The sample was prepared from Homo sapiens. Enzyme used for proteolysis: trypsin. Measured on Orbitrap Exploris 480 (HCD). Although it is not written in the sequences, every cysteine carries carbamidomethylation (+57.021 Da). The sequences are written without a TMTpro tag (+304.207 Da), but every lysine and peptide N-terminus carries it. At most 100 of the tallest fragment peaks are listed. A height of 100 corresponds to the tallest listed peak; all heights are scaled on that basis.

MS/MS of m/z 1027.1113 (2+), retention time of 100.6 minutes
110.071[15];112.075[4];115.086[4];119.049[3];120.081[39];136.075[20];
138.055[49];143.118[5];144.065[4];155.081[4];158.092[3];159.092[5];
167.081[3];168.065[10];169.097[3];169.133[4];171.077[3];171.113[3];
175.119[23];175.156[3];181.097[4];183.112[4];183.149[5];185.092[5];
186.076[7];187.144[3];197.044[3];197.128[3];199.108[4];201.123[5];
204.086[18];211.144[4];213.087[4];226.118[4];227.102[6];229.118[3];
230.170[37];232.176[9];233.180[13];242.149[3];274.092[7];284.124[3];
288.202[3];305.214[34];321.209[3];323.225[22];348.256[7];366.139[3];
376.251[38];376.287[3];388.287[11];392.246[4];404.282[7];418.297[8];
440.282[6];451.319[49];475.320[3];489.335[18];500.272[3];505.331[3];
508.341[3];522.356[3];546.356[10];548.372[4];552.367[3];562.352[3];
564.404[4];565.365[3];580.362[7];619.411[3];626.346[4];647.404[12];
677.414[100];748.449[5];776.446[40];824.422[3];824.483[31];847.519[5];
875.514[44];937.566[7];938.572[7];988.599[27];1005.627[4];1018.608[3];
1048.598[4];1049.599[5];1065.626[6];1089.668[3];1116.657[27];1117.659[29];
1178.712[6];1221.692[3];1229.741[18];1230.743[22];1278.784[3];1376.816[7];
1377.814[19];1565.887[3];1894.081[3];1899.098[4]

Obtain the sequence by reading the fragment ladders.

With m/z 1027.1113 and charge 2+, the precursor has a neutral mass of 2052.208 Da.

The y series is read from the C-terminus and starts from water plus a proton (19.018):
y1 451.319: +432.301 = K(+304.21)
y2 580.362: +129.043 = E
y3 677.414: +97.052 = P
y4 824.483: +147.069 = F
y5 937.566: +113.083 = L/I
y6 1065.626: +128.060 = Q
y7 1178.712: +113.086 = L/I
Last y ion to MH+: 874.50 = an open gap

b ions in order from the N-terminus, measured from a proton (1.007):
b1 376.251: +375.244 = A with the terminal +304.21
b2 489.335: +113.084 = L/I
b3 546.356: +57.021 = G
b4 647.404: +101.048 = T
b5 776.446: +129.042 = E
b6 875.514: +99.068 = V
b7 988.599: +113.085 = L/I
b8 1116.657: +128.058 = Q
b9 1229.741: +113.084 = L/I
b10 1376.816: +147.075 = F
From: last b ion; to: whole peptide (MH+ - H2O); difference: 658.39 = an open gap

ALGTEVIQLFPEK, calculated mass 2052.212 Da, is the peptide that was matched. Caveat: nothing in these steps tells L from I.

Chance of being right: 99%
Peak identities: 451.319 y1; 580.362 y2; 677.414 y3; 824.483 y4; 937.566 y5; 1065.626 y6; 1178.712 y7; 376.251 b1; 489.335 b2; 546.356 b3; 647.404 b4; 776.446 b5; 875.514 b6; 988.599 b7; 1116.657 b8; 1229.741 b9; 1376.816 b10; 562.352 y2-H2O; 1048.598 y6-NH3; 348.256 a1; 619.411 a4; 748.449 a5; 847.519 a6; 1018.608 precursor-NH3++; 143.118 internal LG-CO; 171.113 internal LG; 199.108 internal PE-CO; 201.123 internal EV-CO; 227.102 internal PE; 229.118 internal EV; 242.149 internal IQ; 120.081 imm F; 305.214 whole tag; 938.572 y5 13C; 1117.659 b8 13C; 1230.743 b9 13C